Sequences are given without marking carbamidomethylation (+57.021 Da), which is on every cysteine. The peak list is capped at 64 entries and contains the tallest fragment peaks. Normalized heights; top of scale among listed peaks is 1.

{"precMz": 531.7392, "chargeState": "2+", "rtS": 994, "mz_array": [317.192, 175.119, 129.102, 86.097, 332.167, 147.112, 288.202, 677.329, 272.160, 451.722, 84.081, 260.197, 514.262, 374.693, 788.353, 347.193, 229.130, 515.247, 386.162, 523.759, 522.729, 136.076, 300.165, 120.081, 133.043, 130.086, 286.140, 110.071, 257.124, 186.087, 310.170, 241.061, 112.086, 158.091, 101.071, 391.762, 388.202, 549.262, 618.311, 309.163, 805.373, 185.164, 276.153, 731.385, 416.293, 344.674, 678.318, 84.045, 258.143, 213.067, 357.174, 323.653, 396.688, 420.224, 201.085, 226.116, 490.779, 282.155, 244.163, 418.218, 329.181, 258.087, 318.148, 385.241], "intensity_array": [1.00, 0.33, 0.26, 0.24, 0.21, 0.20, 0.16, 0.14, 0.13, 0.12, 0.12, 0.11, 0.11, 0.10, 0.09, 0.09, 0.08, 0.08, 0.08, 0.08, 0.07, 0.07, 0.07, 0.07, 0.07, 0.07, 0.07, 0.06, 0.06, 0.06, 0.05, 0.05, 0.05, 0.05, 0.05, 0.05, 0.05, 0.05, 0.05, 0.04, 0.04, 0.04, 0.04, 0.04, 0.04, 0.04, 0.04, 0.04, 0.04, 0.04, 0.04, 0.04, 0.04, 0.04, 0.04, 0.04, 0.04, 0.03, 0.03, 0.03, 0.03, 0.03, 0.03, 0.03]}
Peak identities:
ion	m/z
y_1	147.112
y_2	260.197
y_3	420.224
y_4	549.262
y_6	677.329
y_7	805.373
y_8++	451.722
b_2	258.087
y_1-H2O	129.102
y_1-NH3	130.086
y_7-NH3	788.353
a_1	133.043
parent-H2O++	522.729
int QGA	257.124
int QGAE	386.162
immonium E-H2O	84.045
immonium K-NH3	84.081
immonium L/I	86.097
immonium Q	101.071
Likeliest peptide: CPQGAECIK, high
PTMs: only the fixed ones
Precursor mass error: +0.4 ppm
Share of listed intensity explained: 33%
Cleavages seen: 7 of 8
Protein's organism: Nasonia vitripennis
Observed mass: 1061.464 Da
Residues whose order the peaks leave open: G4-A5

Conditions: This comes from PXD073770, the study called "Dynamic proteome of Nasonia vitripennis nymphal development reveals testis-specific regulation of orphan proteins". The biological source of the sample is Nasonia vitripennis. Enzyme: trypsin. The measurements were made on Q Exactive HF.